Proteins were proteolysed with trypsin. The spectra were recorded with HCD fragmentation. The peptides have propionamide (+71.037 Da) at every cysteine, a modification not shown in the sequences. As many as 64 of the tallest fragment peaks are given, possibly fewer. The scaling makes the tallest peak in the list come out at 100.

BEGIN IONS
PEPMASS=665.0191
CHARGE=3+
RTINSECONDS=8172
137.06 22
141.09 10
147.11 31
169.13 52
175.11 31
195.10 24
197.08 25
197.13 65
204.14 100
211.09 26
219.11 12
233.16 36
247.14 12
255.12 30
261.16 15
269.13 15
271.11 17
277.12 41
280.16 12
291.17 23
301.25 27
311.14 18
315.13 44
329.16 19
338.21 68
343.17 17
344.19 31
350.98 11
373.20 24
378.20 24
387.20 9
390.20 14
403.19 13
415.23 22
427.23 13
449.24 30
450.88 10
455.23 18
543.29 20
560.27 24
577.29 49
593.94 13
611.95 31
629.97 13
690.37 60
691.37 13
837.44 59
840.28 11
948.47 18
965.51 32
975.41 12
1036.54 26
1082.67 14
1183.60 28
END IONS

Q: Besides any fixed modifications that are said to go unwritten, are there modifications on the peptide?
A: Yes. On the peptide: cyclisation to pyroglutamate on the N-terminus.

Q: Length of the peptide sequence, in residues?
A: Number of residues: 18.

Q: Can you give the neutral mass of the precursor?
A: With 1.00728 as the proton mass, (m/z − 1.00728) × 3 = 1992.035 Da.

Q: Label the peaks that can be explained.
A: y1 +K 147.11; y3 +SG 291.17; y4 +S 378.20; y5 +A 449.24; y6 +Q 577.29; y7 +I 690.37; y8 +F 837.44; y9 +Q 965.51; y10 +A 1036.54; b3 +[Gln->pyro-Glu]-QIL 338.21; y6-NH3 560.27; y9-NH3 948.47; a2 197.13; internal FA 219.11; internal LF-CO 233.16; internal VF 247.14; internal LF 261.16; internal FE 277.12; internal PVF 344.19; internal LFE 390.20; internal PVFA 415.23; internal PVFAQ 543.29

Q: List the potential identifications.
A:
#1 [Gln->pyro-Glu]-QILFEPVFAQFIQASSGK, probability 99%

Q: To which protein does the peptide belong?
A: Photosystem I P700 chlorophyll a apoprotein A2 (psaB, G9FI91, Phaeocystis antarctica), residues 452 to 469; number of other genes with the same peptide: 1.